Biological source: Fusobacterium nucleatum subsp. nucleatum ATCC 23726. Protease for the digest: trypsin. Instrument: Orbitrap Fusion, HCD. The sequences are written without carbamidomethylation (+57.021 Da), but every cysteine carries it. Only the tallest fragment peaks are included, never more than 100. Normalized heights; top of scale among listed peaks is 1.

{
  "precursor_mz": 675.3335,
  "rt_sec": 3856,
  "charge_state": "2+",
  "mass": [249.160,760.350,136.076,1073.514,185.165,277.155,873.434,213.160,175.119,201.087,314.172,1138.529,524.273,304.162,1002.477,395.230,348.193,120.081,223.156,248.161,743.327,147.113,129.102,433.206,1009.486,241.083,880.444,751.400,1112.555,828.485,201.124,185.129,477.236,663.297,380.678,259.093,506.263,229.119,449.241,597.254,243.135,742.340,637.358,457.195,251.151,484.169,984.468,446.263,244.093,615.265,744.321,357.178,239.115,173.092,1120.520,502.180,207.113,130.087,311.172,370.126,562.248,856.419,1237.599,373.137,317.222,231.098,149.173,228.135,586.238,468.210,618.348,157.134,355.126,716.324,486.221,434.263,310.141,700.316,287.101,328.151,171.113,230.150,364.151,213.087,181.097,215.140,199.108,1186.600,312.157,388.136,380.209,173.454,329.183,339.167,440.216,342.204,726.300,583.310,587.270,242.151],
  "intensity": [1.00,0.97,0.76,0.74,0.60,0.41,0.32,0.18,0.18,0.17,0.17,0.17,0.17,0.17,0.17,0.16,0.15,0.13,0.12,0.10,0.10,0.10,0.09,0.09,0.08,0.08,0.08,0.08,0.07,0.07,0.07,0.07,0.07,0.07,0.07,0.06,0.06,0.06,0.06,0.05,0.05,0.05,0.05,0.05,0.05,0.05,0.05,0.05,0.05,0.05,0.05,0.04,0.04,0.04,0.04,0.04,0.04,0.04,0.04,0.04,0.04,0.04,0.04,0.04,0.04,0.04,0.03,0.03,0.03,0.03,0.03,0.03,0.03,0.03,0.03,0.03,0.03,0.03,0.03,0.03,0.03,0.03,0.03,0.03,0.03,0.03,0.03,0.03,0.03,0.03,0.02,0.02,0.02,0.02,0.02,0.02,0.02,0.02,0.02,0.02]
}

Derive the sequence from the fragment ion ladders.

The precursor appears at m/z 675.3335 with charge 2+; its neutral mass is 1348.652 Da.

y-ion ladder, read starting at the C-terminus, from H2O plus a proton (19.018):
y1 175.119: +156.101 = R
y2 304.162: +129.043 = E
y3 433.206: +129.044 = E
y4 562.248: +129.042 = E
y5 663.297: +101.049 = T
y6 760.350: +97.053 = P
y7 873.434: +113.084 = L/I
y8 1002.477: +129.043 = E
y9 1073.514: +71.037 = A
y10 1186.600: +113.086 = L/I
Remainder from the last y ion to MH+: 163.06 = Y

b-ion ladder, read starting at the N-terminus, from a single proton (1.007):
b2 277.155: +276.148 = tentatively L/I + Y, order unknown
b3 348.193: +71.038 = A
b4 477.236: +129.043 = E

Spectrum assigned to YIAELPTEEER (calc. 1348.651 Da). The masses do not tell L from I, so that choice is not read from the ladders.

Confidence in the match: 99%
Fragment assignments: imm(Y) = 136.08 | int IA-CO = 157.13 | int PT-CO = 171.11 | int AE-CO = 173.09 | y1 = 175.12 | int PT-H2O = 181.10 | int IA = 185.13 | int PT = 199.11 | int AE = 201.09 | int TE-H2O = 213.09 | int EL-CO = 215.14 | int TE = 231.10 | int EE-H2O = 241.08 | int EL = 243.14 | a2 = 249.16 | int EE = 259.09 | b2 = 277.16 | y2 = 304.16 | int PTE-H2O = 310.14 | int IAE = 314.17 | int PTE = 328.15 | b3 = 348.19 | int EEE-H2O = 370.13 | y6++ = 380.68 | int EEE = 388.14 | y3 = 433.21 | a4 = 449.24 | int PTEE = 457.20 | b4 = 477.24 | y4 = 562.25 | int PTEEE = 586.24 | y5 = 663.30 | y6-H2O = 742.34 | y6-NH3 = 743.33 | y6 = 760.35 | y7 = 873.43 | y8-H2O = 984.47 | y8 = 1002.48 | y9 = 1073.51 | y10 = 1186.60
Probable co-eluting peptide: IVEEENIEFTK (2+), giving y1 = 147.11 | b2 = 213.16 | y2 = 248.16 | b3 = 342.20 | y3 = 395.23 | y4 = 524.27 | y5 = 637.36 | y6 = 751.40 | y7 = 880.44 | y8 = 1009.49 | y9 = 1138.53 | y10 = 1237.60